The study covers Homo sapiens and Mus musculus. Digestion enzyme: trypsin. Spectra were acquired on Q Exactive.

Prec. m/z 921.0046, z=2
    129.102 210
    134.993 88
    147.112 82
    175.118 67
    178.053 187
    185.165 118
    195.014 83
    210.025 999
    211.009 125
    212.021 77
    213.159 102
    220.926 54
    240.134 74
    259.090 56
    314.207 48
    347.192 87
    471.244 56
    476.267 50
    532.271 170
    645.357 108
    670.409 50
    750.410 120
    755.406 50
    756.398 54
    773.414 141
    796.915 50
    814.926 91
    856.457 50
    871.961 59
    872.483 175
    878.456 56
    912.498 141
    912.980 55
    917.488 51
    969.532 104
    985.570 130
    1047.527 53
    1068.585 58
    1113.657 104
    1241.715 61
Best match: VLEEEQKLVQLGQAEK
Confidence: 0.99
Other candidates: -
Elemental formula: C80H137N21O28 | Share of listed intensity explained: 52% | Bond coverage: 12 of 15 | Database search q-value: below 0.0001 | Neutral mass: 1839.995 Da
Fragment assignments:
- 129.102: y1-H2O
- 147.112: y1
- 185.165: a2
- 213.159: b2
- 259.090: internal EE
- 314.207: a3
- 347.192: y3
- 471.244: b4
- 476.267: b8-H2O++
- 532.271: y5
- 645.357: y6
- 750.410: y13++
- 755.406: y7-H2O
- 756.398: y7-NH3
- 773.414: y7
- 814.926: y14++
- 872.483: y8
- 912.498: prec-NH3++
- 969.532: b8
- 985.570: y9
- 1068.585: b9
- 1113.657: y10
- 1241.715: y11